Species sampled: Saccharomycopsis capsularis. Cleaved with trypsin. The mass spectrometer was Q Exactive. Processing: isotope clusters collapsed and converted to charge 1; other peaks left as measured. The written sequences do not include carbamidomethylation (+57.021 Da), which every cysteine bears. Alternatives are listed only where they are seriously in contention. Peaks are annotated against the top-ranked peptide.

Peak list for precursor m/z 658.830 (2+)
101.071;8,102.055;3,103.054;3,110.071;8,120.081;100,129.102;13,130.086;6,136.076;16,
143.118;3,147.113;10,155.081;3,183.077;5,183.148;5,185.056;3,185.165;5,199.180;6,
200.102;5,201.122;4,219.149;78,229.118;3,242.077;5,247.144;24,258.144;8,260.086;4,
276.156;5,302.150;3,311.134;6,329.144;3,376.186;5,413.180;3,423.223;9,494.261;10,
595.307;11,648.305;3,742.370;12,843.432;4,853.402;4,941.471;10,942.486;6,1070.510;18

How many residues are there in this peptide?
Its length is 11 residues.

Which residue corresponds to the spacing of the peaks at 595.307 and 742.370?
The gap equals 147.063 and corresponds to phenylalanine (F), which has a residue mass of 147.068.

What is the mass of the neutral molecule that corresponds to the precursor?
In daltons, 1315.645, from (m/z − 1.00728) × 2.

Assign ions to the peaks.
147.113 → y1+ +K
276.156 → y2+ +E
423.223 → y3+ +F
494.261 → y4+ +A
595.307 → y5+ +T
742.370 → y6+ +F
941.471 → y8+ +AQ
1070.510 → y9+ +E
247.144 → b2+ +FV
376.186 → b3+ +E
129.102 → y1-H2O+
130.086 → y1-NH3+
258.144 → y2-H2O+
853.402 → y7-NH3+
219.149 → a2+
200.102 → int AQ
201.122 → int VE-CO
229.118 → int VE
311.134 → int EAQ-H2O
329.144 → int EAQ
101.071 → Imm-Q
102.055 → Imm-E
120.081 → Imm-F

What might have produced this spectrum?
- FVEAQFTAFEK 0.99